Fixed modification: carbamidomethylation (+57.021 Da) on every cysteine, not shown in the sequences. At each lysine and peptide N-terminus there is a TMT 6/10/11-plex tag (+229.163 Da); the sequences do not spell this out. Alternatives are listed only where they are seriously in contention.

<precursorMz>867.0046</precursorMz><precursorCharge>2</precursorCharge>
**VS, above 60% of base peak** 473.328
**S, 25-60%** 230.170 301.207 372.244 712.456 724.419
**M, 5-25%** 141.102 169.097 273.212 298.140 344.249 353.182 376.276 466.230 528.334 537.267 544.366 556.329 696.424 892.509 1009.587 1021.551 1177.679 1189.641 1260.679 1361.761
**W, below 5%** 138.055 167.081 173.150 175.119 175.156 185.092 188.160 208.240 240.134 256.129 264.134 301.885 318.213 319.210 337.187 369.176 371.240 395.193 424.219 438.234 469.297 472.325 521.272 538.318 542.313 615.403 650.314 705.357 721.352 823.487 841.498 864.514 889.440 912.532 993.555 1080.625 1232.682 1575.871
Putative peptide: AAPSPAPAEPAAPK 0.99
Formula: C73[13C]8H131N17[15N]2O22; Calculated monoisotopic mass: 1731.9925 Da; Precursor mass error: +1.2 ppm; Bond coverage: 13 of 13; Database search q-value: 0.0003; From protein: BAG family molecular chaperone regulator 3 (Bag3, Q9JLV1); Species: Mus musculus; Precursor neutral mass: 1731.995 Da; Order not fixed by the main ion series: none
Peak labels:
376.276 → y1
473.328 → y2
544.366 → y3
615.403 → y4
712.456 → y5
841.498 → y6
912.532 → y7
1009.587 → y8
1080.625 → y9
1177.679 → y10
1361.761 → y12
301.207 → b1
372.244 → b2
469.297 → b3
556.329 → b4
724.419 → b6
892.509 → b8
1021.551 → b9
1189.641 → b11
1260.679 → b12
823.487 → y6-H2O
538.318 → b4-H2O
273.212 → a1
344.249 → a2
528.334 → a4
696.424 → a6
864.514 → a8
993.555 → a9
1232.682 → a12
141.102 → internal-AP-CO
167.081 → internal-PS-H2O
169.097 → internal-AP
185.092 → internal-PS
240.134 → internal-APA
256.129 → internal-APS
298.140 → internal-PAE
337.187 → internal-PAPA
353.182 → internal-APSP
369.176 → internal-APAE
395.193 → internal-PAEP
466.230 → internal-PAPAE
521.272 → internal-PSPAPA
537.267 → internal-PAEPAA
230.170 → intact tag

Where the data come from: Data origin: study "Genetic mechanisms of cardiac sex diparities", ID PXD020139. The sample originates from Mus musculus. Digestion of the proteins employed trypsin. Precursors were fragmented using HCD; instrument: Q Exactive HF.